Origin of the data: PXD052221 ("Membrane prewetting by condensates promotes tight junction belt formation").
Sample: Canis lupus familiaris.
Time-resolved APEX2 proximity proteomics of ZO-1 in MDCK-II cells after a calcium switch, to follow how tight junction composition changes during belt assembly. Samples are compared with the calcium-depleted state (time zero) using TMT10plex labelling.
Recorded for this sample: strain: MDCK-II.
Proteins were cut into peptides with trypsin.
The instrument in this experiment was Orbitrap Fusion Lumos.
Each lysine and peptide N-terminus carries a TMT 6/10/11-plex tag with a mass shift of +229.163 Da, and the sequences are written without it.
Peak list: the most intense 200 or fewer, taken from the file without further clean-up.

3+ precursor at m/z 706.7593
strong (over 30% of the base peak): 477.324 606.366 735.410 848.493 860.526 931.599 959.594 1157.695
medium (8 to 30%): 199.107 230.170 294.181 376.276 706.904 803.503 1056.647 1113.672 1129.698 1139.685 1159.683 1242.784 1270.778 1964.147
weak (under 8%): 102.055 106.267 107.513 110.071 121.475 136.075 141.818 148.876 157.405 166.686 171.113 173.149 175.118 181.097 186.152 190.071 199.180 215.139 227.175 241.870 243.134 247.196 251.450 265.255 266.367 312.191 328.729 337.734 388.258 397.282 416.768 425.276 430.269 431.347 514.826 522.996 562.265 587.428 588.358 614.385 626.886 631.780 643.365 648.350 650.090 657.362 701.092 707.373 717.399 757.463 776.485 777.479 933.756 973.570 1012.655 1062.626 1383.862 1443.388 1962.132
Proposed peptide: KSEGVPTILEETK (prob. 99%)
Precursor error: +0.4 ppm; Bond coverage: 12 of 12; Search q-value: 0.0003; Protein match: Protein diaphanous homolog 1 (DIAPH1, A0A8C0M2C3); Protein positions: 1264-1276; Taxon: Canis lupus
Peak assignments: 102.055 = immonium E | 171.113 = int PT-CO | 181.097 = int PT-H2O | 199.107 = int PT | 199.180 = int IL-CO | 215.139 = int TI | 227.175 = int IL | 230.170 = intact tag | 243.134 = int LE | 294.181 = int PTI-H2O | 312.191 = int PTI | 328.729 = b2-H2O++ | 337.734 = b2++ | 376.276 = y1 | 425.276 = int PTIL | 477.324 = y2 | 587.428 = b1 | 588.358 = y3-H2O | 606.366 = y3 | 626.886 = b8-H2O++ | 717.399 = y4-H2O | 735.410 = y4 | 803.503 = b3 | 848.493 = y5 | 860.526 = b4 | 931.599 = a5 | 959.594 = b5 | 1056.647 = b6 | 1062.626 = y7 | 1129.698 = a7 | 1139.685 = b7-H2O | 1157.695 = b7 | 1159.683 = y8 | 1242.784 = a8 | 1270.778 = b8 | 1383.862 = b9